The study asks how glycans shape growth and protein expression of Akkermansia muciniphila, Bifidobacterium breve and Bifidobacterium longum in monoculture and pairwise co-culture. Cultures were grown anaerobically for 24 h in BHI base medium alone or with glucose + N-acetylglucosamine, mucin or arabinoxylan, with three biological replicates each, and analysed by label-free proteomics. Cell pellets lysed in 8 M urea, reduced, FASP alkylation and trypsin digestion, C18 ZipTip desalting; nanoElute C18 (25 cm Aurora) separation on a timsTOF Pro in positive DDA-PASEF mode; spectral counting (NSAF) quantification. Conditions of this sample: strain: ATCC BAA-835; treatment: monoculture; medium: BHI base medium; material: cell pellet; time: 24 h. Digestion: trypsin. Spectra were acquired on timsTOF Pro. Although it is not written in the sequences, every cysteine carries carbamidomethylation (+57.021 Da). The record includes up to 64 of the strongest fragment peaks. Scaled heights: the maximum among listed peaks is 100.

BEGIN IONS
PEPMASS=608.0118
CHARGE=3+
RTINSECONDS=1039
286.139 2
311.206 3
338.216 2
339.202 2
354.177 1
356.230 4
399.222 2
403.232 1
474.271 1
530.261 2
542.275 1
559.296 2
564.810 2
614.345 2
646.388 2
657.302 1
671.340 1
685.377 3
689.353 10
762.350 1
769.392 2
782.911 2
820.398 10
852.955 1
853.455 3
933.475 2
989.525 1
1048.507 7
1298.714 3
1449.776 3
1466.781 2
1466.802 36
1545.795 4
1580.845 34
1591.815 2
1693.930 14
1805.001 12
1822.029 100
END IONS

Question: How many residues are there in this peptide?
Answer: Its length is 16 residues.

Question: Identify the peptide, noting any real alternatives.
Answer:
  KINPAAVEVLLDNNRR: 99%

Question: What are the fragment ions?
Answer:
338.22,b3-H2O+
339.20,b3-NH3+
354.18,int. NPAA
356.23,b3+
399.22,int. AVEV
403.23,b8-H2O++
542.28,y4-NH3+
559.30,y4+
564.81,y9++
614.35,y10++
657.30,y5-NH3+
685.38,y12++
769.39,y6-H2O+
1298.71,y11+
1449.78,y13-NH3+
1466.80,y13+
1580.85,y14+
1693.93,y15+
1822.03,parent+

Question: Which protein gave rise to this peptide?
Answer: Glycoside hydrolase family 31 (Amuc_1008, B2UQU9), residues 49 to 64.

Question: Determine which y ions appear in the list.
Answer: y4, y9, y10, y11, y12, y13, y14 and y15.

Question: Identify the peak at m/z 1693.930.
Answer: m/z: 1693.930 | Ion: y15+ | Description: the last 15 residues (INPAAVEVLLDNNRR), charge 1+